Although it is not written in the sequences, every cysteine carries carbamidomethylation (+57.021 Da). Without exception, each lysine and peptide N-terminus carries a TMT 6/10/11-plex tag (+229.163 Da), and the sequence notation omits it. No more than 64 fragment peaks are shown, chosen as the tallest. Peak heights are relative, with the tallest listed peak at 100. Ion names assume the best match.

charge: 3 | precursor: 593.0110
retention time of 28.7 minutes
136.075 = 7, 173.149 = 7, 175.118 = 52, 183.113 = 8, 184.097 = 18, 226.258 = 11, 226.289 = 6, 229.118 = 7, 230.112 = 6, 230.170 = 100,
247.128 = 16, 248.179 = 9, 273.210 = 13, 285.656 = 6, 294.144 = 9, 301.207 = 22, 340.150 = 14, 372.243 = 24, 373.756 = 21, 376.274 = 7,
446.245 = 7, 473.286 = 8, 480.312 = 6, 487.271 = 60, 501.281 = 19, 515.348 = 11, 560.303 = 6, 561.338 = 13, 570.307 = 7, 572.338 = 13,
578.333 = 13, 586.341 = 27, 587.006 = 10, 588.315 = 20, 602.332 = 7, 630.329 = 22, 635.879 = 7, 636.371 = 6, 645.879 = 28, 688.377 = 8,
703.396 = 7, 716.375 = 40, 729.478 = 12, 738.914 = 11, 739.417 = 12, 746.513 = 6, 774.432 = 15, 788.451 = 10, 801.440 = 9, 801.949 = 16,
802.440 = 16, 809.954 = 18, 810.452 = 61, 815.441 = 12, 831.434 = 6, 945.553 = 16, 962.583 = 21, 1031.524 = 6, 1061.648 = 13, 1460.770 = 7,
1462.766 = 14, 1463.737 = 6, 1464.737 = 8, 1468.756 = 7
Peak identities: {"y(1)": 175.118, "internal TQ": 230.112, "whole tag": 230.170, "a(1)": 273.210, "b(1)": 301.207, "b(2)": 372.243, "y(4)++": 373.756, "y(6)-NH3++": 473.286, "b(3)": 487.271, "y(2)-NH3": 515.348, "b(4)-H2O": 570.307, "precursor-H2O+++": 587.006, "b(4)": 588.315, "y(9)++": 645.879, "a(5)": 688.377, "y(10)++": 703.396, "b(5)": 716.375, "y(4)-NH3": 729.478, "y(11)++": 738.914, "y(11)++ iso1": 739.417, "y(4)": 746.513, "b(11)++": 801.949, "b(6)": 815.441, "y(6)-NH3": 945.553, "y(6)": 962.583, "b(8)": 1031.524, "y(7)": 1061.648}
Proposed peptide: AADTQVSETLKR (99%)
Modified residues: only the fixed ones
Calculated monoisotopic mass: 1776.0147 Da
Backbone bonds with an ion: 8 of 11
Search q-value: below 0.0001
Protein: Stalled ribosome sensor GCN1 (GCN1, Q92616)
Residues: 2-13
Residues whose order the peaks leave open: S7-E8, T9-K11

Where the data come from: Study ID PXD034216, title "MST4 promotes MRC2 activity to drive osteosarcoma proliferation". Source species: Homo sapiens. Sample conditions: strain: SaOS-2; material: osteosarcoma cells; tmt mix: MST4 overexpression and empty vector control, three replicates each. The digesting enzyme was trypsin. Recorded with HCD fragmentation (instrument: Orbitrap Fusion).